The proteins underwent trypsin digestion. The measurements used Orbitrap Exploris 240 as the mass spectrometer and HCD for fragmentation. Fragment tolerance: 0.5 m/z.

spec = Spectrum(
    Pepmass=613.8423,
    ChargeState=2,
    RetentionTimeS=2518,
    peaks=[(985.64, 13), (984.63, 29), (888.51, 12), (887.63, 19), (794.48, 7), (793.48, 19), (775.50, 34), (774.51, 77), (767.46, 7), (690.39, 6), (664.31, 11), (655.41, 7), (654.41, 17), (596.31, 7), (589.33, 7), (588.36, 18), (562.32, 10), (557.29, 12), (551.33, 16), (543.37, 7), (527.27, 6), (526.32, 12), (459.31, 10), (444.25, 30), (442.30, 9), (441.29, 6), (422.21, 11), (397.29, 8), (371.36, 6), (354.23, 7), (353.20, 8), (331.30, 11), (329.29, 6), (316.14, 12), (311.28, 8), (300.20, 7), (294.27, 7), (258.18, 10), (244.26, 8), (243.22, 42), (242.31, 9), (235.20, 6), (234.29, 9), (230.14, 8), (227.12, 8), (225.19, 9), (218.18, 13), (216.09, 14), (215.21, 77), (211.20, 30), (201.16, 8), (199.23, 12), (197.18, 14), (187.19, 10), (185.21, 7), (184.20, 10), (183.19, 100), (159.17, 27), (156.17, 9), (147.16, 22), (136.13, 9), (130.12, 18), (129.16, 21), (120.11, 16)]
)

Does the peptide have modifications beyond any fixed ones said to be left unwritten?
None to report.

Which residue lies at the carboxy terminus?
Residue: lysine (K).

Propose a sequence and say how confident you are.
LEPIWEQIAK
ID confidence: secure

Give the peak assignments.
* 147.16 = y1
* 218.18 = y2
* 331.30 = y3
* 459.31 = y4
* 588.36 = y5
* 774.51 = y6
* 887.63 = y7
* 444.25 = y7++
* 984.63 = y8
* 557.29 = y9++
* 243.22 = b2
* 129.16 = y1-H2O
* 201.16 = y2-NH3
* 441.29 = y4-H2O
* 442.30 = y4-NH3
* 225.19 = b2-H2O
* 215.21 = a2
* 159.17 = immonium W
* 589.33 = y5 M+1
* 775.50 = y6 M+1
* 888.51 = y7 M+1
* 985.64 = y8 M+1

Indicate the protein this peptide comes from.
Thioredoxin domain-containing protein 5 homolog (LOC408557, A0A7M7R6I1), residues 66 to 75.